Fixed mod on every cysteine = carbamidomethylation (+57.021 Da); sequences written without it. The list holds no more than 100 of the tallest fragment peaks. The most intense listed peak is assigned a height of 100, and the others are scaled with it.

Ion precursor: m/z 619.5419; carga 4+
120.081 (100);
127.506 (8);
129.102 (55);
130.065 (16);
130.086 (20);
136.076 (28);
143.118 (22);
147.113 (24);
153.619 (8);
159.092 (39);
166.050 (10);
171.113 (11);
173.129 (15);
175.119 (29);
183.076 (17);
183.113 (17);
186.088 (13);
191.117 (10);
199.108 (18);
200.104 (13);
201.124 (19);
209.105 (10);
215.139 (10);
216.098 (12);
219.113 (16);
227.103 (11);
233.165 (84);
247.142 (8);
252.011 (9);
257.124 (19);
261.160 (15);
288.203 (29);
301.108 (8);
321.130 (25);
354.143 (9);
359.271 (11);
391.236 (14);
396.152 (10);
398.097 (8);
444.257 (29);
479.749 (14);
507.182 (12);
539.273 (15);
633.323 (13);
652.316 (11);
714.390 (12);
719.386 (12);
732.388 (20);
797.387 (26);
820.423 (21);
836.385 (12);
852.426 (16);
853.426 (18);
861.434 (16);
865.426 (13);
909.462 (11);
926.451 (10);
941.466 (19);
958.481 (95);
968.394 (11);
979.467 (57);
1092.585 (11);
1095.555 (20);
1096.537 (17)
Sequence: AQEEHPEAEM[+15.9949]LVHPEVSEEIR (fairly confident, 90%)
Elemental formula: C104H163N29O39S
Precursor error: +0.1 ppm
Bonds covered: 8 of 20
Measured neutral mass: 2474.138 Da
Order taken from the database: A1-Q2, E3-V12, S17-E19
Fragment annotation: 175.12 [y1]; 183.08 [b2-NH3]; 200.10 [b2]; 288.20 [y2]; 396.15 [internal-EEH]; 479.75 [y8²⁺]; 539.27 [y9-H2O²⁺]; 633.32 [y5]; 714.39 [y6-H2O]; 732.39 [y6]; 861.43 [y7]; 941.47 [y8-NH3]; 958.48 [y8]; 1095.56 [y9]

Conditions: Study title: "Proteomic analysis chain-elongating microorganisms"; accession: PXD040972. Enzyme used for proteolysis: trypsin. Spectra were acquired by HCD fragmentation; the instrument was Q Exactive.